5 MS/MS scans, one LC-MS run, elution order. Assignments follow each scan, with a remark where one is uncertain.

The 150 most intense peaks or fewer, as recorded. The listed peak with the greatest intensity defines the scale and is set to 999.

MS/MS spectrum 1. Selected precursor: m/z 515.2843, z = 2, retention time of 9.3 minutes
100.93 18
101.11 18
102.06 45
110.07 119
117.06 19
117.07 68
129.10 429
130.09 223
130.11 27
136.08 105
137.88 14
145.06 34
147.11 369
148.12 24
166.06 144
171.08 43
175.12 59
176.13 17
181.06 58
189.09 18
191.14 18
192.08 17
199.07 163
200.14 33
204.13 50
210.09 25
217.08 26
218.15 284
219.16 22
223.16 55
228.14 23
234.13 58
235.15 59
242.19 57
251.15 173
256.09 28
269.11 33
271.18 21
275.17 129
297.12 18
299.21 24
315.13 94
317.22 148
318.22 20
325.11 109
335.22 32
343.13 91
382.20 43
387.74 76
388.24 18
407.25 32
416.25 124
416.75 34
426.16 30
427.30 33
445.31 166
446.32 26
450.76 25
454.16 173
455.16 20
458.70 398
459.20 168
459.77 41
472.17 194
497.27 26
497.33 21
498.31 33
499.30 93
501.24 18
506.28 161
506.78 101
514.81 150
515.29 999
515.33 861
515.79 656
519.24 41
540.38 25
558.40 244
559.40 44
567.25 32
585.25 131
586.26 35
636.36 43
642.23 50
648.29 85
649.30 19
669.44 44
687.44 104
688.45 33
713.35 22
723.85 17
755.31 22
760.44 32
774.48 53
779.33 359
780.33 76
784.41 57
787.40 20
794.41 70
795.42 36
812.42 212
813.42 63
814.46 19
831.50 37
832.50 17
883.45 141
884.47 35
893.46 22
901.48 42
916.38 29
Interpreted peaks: 147.11 y1 +K; 218.15 y2 +A; 317.22 y3 +V; 445.31 y4 +K; 558.40 y5 +L; 687.44 y6 +E; 774.48 y7 +S; 387.74 y7²⁺; 831.50 y8 +G; 416.25 y8²⁺; 459.77 y9²⁺ +S; 199.07 b2 +[-18.0106]-ES; 256.09 b3 +G; 343.13 b4 +S; 472.17 b5 +E; 585.25 b6 +L; 713.35 b7 +K; 812.42 b8 +V; 883.45 b9 +A; 129.10 y1-H2O; 130.09 y1-NH3; 200.14 y2-H2O; 299.21 y3-H2O; 427.30 y4-H2O; 669.44 y6-H2O; 335.22 y6-H2O²⁺; 407.25 y8-H2O²⁺; 450.76 y9-H2O²⁺; 181.06 b2-H2O; 325.11 b4-H2O; 454.16 b5-H2O; 567.25 b6-H2O; 794.41 b8-H2O; 171.08 a2; 315.13 a4; 506.28 precursor-H2O²⁺; 117.07 int(SG-CO); 145.06 int(SG); 189.09 int(SE-CO); 217.08 int(SE); 242.19 int(LK); 101.11 imm. K; 102.06 imm. E; 130.11 y1-H2O 13C; 148.12 y1 13C; 219.16 y2 13C; 318.22 y3 13C; 388.24 y7²⁺ 13C; 416.75 y8²⁺ 13C; 446.32 y4 13C; 455.16 b5-H2O 13C; 506.78 precursor-H2O²⁺ 13C; 559.40 y5 13C; 586.26 b6 13C; 688.45 y6 13C; 795.42 b8-H2O 13C; 813.42 b8 13C; 832.50 y8 13C
Likeliest peptide: [-18.0106]-ESGSELKVAK (highly likely)
Chemical formula: C44H76N12O16
Calculated monoisotopic mass: 1028.5502 Da
Intensity explained: 47%
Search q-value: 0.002
Precursor neutral mass: 1028.554 Da

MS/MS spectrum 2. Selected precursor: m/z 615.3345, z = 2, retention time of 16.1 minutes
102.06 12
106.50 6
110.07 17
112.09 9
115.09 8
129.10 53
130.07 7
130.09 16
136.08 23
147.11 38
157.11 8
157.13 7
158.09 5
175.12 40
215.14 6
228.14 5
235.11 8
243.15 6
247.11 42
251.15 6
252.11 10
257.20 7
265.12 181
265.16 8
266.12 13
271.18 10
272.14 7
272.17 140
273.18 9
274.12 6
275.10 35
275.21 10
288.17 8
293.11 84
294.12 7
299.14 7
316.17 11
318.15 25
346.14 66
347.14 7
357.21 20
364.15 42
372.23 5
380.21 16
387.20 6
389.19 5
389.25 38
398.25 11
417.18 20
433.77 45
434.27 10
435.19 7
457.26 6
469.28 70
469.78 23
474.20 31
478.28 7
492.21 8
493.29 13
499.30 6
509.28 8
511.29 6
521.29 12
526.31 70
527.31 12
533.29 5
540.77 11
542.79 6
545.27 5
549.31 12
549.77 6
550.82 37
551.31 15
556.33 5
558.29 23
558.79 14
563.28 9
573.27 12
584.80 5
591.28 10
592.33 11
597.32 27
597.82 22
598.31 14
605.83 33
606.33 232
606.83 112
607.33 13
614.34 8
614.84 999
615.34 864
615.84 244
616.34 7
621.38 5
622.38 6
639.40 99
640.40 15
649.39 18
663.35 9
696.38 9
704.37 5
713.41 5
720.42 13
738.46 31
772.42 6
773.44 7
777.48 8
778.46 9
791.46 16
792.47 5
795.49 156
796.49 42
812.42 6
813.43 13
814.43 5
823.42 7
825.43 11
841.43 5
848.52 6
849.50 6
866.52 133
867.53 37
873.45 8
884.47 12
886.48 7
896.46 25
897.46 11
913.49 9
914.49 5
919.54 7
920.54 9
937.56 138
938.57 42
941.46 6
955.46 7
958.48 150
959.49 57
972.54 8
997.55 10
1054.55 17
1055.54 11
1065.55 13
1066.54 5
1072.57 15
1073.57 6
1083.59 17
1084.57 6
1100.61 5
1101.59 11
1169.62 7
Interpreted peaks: 147.11 y1 +K; 275.21 y2 +K; 389.25 y3 +N; 526.31 y4 +H; 639.40 y5 +L; 738.46 y6 +V; 795.49 y7 +G; 398.25 y7²⁺; 866.52 y8 +A; 433.77 y8²⁺; 937.56 y9 +A; 469.28 y9²⁺; 550.82 y10²⁺ +Y; 293.11 b2 +EY; 364.15 b3 +A; 435.19 b4 +A; 492.21 b5 +G; 591.28 b6 +V; 704.37 b7 +L; 955.46 b9 +HN; 129.10 y1-H2O; 130.09 y1-NH3; 257.20 y2-H2O; 372.23 y3-NH3; 509.28 y4-NH3; 778.46 y7-NH3; 849.50 y8-NH3; 275.10 b2-H2O; 346.14 b3-H2O; 417.18 b4-H2O; 474.20 b5-H2O; 573.27 b6-H2O; 823.42 b8-H2O; 1065.55 b10-H2O; 102.06 a1; 265.12 a2; 563.28 a6; 606.33 precursor-H2O²⁺; 615.34 precursor²⁺; 235.11 int(YA); 243.15 int(NK); 251.15 int(LH); 252.11 int(HN); 380.21 int(HNK); 493.29 int(LHNK); 110.07 imm. H; 136.08 imm. Y; 266.12 a2 13C; 294.12 b2 13C; 347.14 b3-H2O 13C; 434.27 y8²⁺ 13C; 469.78 y9²⁺ 13C; 527.31 y4 13C; 606.83 precursor-H2O²⁺ 13C; 607.33 precursor-H2O²⁺ 13C2; 615.84 precursor²⁺ 13C; 616.34 precursor²⁺ 13C2; 640.40 y5 13C; 796.49 y7 13C; 867.53 y8 13C; 938.57 y9 13C; 1066.54 b10-H2O 13C
Likeliest peptide: EYAAGVLHNKK (highly likely)
Chemical formula: C55H88N16O16
Calculated monoisotopic mass: 1228.6564 Da
Intensity explained: 60%
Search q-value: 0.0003
Precursor neutral mass: 1228.654 Da

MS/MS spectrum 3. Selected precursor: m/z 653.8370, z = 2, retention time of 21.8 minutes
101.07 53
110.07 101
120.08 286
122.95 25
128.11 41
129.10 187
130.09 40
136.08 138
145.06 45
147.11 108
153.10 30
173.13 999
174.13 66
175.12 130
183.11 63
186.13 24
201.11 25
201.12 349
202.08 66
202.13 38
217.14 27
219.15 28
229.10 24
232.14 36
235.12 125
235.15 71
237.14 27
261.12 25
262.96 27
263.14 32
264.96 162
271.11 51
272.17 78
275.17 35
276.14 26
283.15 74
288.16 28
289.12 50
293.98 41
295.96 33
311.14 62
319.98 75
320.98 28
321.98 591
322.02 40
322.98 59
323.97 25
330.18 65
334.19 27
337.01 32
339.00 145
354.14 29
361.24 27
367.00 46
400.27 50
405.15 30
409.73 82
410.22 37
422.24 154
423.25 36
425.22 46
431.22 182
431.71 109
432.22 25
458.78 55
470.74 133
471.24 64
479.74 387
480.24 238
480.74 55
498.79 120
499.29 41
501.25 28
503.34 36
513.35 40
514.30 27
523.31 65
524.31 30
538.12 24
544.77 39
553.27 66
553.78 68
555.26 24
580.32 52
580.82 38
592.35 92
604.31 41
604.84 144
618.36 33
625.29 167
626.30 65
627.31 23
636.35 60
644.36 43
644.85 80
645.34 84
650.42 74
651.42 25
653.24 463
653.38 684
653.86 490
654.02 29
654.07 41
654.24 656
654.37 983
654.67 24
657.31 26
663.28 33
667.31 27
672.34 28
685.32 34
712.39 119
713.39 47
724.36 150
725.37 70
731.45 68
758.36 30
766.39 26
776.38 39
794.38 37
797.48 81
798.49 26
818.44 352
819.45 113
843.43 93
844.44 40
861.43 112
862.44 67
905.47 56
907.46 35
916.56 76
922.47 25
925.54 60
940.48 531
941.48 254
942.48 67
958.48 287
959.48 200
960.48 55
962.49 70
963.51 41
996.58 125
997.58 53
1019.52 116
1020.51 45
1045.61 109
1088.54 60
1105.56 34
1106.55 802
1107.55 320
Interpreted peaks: 175.12 y1 +R; 425.22 y3 +SY; 625.29 y5 +AE; 724.36 y6 +V; 861.43 y7 +H; 431.22 y7²⁺; 958.48 y8 +P; 479.74 y8²⁺; 1105.56 y9 +F; 553.27 y9²⁺; 201.12 b2 +VT; 843.43 y7-H2O; 940.48 y8-H2O; 470.74 y8-H2O²⁺; 544.77 y9-NH3²⁺; 183.11 b2-H2O; 330.18 b3-H2O; 173.13 a2; 334.19 int(PHV); 110.07 imm. H; 120.08 imm. F; 136.08 imm. Y; 174.13 a2 13C; 202.13 b2 13C; 431.71 y7²⁺ 13C; 432.22 y7²⁺ 13C2; 471.24 y8-H2O²⁺ 13C; 480.24 y8²⁺ 13C; 480.74 y8²⁺ 13C2; 553.78 y9²⁺ 13C; 626.30 y5 13C; 725.37 y6 13C; 862.44 y7 13C; 941.48 y8-H2O 13C; 959.48 y8 13C; 960.48 y8 13C2; 1106.55 y9 13C; 1107.55 y9 13C2
Likeliest peptide: VTFPHVAESYR at M+1 (almost certain)
Chemical formula: C60H88N16O17
Calculated monoisotopic mass: 1304.6513 Da
Intensity explained: 41%
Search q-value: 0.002
Precursor neutral mass: 1305.659 Da (M+1 peak)

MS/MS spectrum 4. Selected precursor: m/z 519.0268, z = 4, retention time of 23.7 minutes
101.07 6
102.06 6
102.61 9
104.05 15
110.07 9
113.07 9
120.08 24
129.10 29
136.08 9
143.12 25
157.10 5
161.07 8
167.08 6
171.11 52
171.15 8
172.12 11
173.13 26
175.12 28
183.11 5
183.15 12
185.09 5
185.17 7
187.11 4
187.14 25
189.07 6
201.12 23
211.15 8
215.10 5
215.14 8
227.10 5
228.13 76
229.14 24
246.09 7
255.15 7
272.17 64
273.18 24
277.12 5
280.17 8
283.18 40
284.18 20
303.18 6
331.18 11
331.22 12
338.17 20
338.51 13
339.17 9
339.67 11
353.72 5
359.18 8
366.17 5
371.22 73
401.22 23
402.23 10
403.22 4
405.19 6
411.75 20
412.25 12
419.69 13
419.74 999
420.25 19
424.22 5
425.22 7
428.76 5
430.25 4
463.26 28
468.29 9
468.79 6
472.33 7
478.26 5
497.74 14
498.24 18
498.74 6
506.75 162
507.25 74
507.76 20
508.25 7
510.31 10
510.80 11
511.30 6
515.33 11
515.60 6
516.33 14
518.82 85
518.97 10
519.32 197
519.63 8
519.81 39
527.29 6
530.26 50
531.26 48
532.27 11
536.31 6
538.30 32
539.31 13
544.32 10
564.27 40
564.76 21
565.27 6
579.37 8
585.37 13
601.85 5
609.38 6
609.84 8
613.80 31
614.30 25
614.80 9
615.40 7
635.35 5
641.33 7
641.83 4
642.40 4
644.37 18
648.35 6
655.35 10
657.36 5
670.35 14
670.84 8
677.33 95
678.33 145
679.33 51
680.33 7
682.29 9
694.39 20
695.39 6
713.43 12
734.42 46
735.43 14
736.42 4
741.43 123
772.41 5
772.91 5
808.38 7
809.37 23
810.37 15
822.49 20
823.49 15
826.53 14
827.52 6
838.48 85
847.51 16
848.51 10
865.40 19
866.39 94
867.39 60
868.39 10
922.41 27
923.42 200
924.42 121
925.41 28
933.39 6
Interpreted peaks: 175.12 y1 +R; 331.22 y2 +R; 506.75 y9²⁺; 338.17 y9³⁺; 564.27 y10²⁺ +D; 613.80 y11²⁺ +V; 670.35 y12²⁺ +I; 201.12 b2 +SL; 425.22 b4 +SH; 538.30 b5 +L; 635.35 b6 +P; 734.42 b7 +V; 847.51 b8 +I; 657.36 y6-H2O; 497.74 y9-H2O²⁺; 498.24 y9-NH3²⁺; 183.11 b2-H2O; 173.13 a2; 510.31 a5; 110.07 imm. H; 338.51 y9³⁺ 13C; 498.74 y9-NH3²⁺ 13C; 507.25 y9²⁺ 13C; 507.76 y9²⁺ 13C2; 539.31 b5 13C; 564.76 y10²⁺ 13C; 614.30 y11²⁺ 13C; 614.80 y11²⁺ 13C2; 670.84 y12²⁺ 13C; 735.43 b7 13C
Likeliest peptide: SLSHLPVIVDPSH[+15.9949]ATGDRR (less likely); alternatively SLSHLPVIVDP[+15.9949]SHATGDRR (less likely)
Precursor neutral mass: 2072.078 Da

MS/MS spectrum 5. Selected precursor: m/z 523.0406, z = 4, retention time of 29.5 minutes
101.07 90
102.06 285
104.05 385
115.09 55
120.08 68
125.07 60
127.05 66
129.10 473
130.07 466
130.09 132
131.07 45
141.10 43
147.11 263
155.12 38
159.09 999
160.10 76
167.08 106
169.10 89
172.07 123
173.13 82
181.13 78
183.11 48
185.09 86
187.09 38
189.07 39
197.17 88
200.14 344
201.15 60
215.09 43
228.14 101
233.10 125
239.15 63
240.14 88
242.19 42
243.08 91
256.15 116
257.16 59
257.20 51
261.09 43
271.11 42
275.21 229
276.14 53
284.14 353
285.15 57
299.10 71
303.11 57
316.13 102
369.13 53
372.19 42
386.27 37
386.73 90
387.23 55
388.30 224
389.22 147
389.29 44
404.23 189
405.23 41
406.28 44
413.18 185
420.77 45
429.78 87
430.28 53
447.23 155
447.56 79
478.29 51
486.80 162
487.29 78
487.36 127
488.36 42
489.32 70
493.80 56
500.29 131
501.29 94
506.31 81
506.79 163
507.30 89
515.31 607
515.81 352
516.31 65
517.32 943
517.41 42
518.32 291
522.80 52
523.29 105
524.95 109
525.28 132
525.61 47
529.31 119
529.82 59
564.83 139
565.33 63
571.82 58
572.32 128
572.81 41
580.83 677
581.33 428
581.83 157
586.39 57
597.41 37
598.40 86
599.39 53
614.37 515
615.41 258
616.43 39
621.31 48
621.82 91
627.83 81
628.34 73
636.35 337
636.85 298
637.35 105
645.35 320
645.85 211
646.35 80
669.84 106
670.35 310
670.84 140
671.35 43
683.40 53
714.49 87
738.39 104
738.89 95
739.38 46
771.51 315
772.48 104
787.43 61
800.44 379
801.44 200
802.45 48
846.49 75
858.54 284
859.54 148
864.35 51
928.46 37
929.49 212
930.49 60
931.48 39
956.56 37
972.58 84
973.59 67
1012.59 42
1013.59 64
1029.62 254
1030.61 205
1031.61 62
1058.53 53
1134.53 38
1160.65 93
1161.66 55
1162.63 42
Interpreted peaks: 147.11 y1 +K; 275.21 y2 +K; 388.30 y3 +L; 487.36 y4 +V; 615.41 y5 +Q; 714.49 y6 +V; 771.51 y7 +G; 858.54 y8 +S; 429.78 y8²⁺; 972.58 y9 +N; 486.80 y9²⁺; 1029.62 y10 +G; 515.31 y10²⁺; 1160.65 y11 +M; 580.83 y11²⁺; 645.35 y12²⁺ +E; 738.39 y13²⁺ +W; 524.95 y14³⁺ +P; 257.16 b2 +KQ; 404.23 b3 +F; 517.32 b4 +L; 614.37 b5 +P; 800.44 b6 +W; 929.49 b7 +E; 129.10 y1-H2O; 130.09 y1-NH3; 257.20 y2-H2O; 598.40 y5-NH3; 420.77 y8-H2O²⁺; 478.29 y9-NH3²⁺; 1012.59 y10-NH3; 506.31 y10-H2O²⁺; 506.79 y10-NH3²⁺; 571.82 y11-H2O²⁺; 572.32 y11-NH3²⁺; 636.35 y12-H2O²⁺; 239.15 b2-H2O; 240.14 b2-NH3; 120.08 b2-H2O²⁺; 500.29 b4-NH3; 172.07 int(GN); 189.07 int(MG); 200.14 int(VQ-CO); 228.14 int(VQ); 233.10 int(EM-CO); 242.19 int(LK); 243.08 int(EM-H2O); 256.15 int(PW-CO); 261.09 int(EM); 276.14 int(QF); 284.14 int(PW); 303.11 int(MGN); 316.13 int(WE); 372.19 int(SGVQ); 389.22 int(QFL); 413.18 int(PWE); 101.07 imm. Q; 102.06 imm. E; 104.05 imm. M; 159.09 imm. W; 160.10 imm. W 13C; 201.15 int(VQ-CO) 13C; 405.23 b3 13C; 430.28 y8²⁺ 13C; 507.30 y10-NH3²⁺ 13C; 515.81 y10²⁺ 13C; 516.31 y10²⁺ 13C2; 518.32 b4 13C; 525.28 y14³⁺ 13C; 525.61 y14³⁺ 13C2; 581.33 y11²⁺ 13C; 581.83 y11²⁺ 13C2; 599.39 y5-NH3 13C; 636.85 y12-H2O²⁺ 13C; 637.35 y12-H2O²⁺ 13C2; 645.85 y12²⁺ 13C; 646.35 y12²⁺ 13C2; 738.89 y13²⁺ 13C; 801.44 b6 13C; 859.54 y8 13C; 930.49 b7 13C; 1161.66 y11 13C
Likeliest peptide: KQFLPWEMGNSGVQVLKK (more likely than not)
Precursor neutral mass: 2088.133 Da

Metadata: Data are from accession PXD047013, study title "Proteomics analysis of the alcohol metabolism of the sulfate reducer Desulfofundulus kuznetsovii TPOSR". The sample was sourced from Desulfofundulus sp. TPOSR. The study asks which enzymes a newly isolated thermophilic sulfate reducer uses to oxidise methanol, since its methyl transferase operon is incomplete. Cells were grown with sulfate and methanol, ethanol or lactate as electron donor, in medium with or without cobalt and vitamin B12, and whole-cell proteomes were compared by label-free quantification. The proteins were cleaved with trypsin. For these measurements the instrument was Orbitrap Exploris 480 and fragmentation was done by HCD.